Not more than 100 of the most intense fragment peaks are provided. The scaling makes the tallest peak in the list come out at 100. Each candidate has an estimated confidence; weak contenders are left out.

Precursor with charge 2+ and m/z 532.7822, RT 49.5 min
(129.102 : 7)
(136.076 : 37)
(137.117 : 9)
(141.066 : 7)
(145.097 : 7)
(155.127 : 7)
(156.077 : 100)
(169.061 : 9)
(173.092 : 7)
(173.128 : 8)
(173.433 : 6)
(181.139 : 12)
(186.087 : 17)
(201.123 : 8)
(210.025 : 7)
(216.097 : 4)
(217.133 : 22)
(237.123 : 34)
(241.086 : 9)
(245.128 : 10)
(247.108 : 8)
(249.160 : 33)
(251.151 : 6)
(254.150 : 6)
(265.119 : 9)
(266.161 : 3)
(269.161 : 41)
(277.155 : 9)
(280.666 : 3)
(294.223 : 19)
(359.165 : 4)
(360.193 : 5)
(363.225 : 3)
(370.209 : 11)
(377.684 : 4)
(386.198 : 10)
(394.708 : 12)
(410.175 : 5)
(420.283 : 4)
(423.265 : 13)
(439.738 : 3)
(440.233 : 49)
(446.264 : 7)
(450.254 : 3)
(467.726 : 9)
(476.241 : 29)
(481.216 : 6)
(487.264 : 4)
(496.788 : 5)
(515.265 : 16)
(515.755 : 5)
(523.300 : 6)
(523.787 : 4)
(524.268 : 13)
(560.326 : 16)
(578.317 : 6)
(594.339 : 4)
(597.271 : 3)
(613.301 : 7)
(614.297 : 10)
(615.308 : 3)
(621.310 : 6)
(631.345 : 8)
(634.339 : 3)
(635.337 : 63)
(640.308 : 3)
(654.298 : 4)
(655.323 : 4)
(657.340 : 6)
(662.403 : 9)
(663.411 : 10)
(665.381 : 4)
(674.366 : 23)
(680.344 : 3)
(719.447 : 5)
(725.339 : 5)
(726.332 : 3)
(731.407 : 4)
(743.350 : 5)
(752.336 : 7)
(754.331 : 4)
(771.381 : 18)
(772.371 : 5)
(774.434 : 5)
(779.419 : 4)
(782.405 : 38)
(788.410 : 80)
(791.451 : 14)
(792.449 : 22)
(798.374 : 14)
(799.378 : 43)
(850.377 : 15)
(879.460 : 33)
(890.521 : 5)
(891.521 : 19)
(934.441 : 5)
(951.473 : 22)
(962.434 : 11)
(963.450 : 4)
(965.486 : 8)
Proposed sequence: LYNNHEIR(+6), probability 0.99
Modifications: a heavy SILAC label on R8 | Elemental formula: C40[13C]6H71N15O14 | Intensity explained: 29% | Order taken from the database: none
Peak labels: {"136.076": "imm Y", "181.139": "y1", "249.160": "a2", "277.155": "b2", "280.666": "y4^2", "294.223": "y2", "386.198": "y6-17^2", "394.708": "y6^2", "423.265": "y3", "467.726": "y7-17^2", "476.241": "y7^2", "524.268": "prec-17^2", "560.326": "y4", "657.340": "y5-17", "674.366": "y5", "771.381": "y6-17", "788.410": "y6", "934.441": "y7-17", "951.473": "y7"}

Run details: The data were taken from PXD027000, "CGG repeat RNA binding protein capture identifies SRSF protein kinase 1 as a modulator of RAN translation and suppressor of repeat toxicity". The specimen is from Homo sapiens. Experimental condition: strain: HEK293T; material: cells; extract: FLAG pull-down of PP7-tagged RNA. Proteolytic enzyme: trypsin. Spectra were acquired by HCD fragmentation; the instrument was Orbitrap Fusion.